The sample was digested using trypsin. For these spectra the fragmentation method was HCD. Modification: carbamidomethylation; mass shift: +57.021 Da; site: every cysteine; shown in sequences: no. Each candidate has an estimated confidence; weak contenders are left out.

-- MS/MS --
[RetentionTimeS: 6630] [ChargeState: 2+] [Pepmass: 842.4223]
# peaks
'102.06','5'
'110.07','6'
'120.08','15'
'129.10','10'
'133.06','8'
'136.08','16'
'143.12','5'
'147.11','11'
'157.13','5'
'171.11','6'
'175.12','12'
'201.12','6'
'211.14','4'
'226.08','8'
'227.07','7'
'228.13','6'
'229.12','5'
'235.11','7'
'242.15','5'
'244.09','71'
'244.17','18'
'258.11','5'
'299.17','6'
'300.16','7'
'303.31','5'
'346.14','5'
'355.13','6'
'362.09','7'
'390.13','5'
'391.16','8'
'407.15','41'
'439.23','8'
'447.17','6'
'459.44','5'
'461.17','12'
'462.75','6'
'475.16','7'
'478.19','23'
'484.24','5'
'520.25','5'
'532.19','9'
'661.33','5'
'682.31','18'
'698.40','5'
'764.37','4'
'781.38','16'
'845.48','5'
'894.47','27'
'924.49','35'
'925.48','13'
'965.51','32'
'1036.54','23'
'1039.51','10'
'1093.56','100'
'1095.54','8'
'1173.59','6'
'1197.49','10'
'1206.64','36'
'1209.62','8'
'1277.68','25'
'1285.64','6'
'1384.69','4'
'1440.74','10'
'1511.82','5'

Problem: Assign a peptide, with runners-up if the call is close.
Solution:
1) DQYALGAALVNEYTR, probability 99%

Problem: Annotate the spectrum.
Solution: 102.06 imm(E); 136.08 imm(Y); 143.12 internal LG-CO; 171.11 internal LG; 175.12 y1; 226.08 b2-H2O; 227.07 b2-NH3; 235.11 internal YA; 242.15 internal ALG; 244.09 b2; 390.13 b3-NH3; 407.15 b3; 439.23 y3; 461.17 b4-NH3; 478.19 b4; 682.31 y5; 781.38 y6; 894.47 y7; 965.51 y8; 1036.54 y9; 1093.56 y10; 1206.64 y11; 1277.68 y12; 1440.74 y13

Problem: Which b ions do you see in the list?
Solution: b2, b3 and b4.

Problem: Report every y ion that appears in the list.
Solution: y1, y3, y5, y6, y7, y8, y9, y10, y11, y12 and y13.

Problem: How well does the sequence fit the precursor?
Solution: The computed m/z is 842.4205; the error is therefore +2.2 ppm.